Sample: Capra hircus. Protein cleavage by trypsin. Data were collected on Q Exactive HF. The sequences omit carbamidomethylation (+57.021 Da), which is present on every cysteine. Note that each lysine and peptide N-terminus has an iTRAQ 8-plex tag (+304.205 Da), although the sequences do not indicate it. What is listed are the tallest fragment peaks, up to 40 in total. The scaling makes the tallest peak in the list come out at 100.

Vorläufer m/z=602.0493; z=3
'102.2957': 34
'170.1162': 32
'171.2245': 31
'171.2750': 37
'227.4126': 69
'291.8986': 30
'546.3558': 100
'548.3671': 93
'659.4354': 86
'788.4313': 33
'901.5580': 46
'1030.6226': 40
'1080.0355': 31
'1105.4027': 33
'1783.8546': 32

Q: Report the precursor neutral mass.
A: The m/z less the proton mass (1.00728), all multiplied by 3, is 1803.126 Da.

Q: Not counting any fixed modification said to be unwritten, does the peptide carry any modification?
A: None.

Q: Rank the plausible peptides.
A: GLALLEELLPK, 0.99

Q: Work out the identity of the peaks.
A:
- b3, 546.3558
- y2, 548.3671
- b4, 659.4354
- b6, 901.5580

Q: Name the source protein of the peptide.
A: Mitochondrial fission 1 protein (CLDN15, A0A8C2RIW7), residues 57 to 67 (not unique: other genes encoding it, 1).

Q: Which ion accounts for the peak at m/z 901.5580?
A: Peak at m/z 901.5580, assigned b6: the first 6 residues (GLALLE), charge 1+.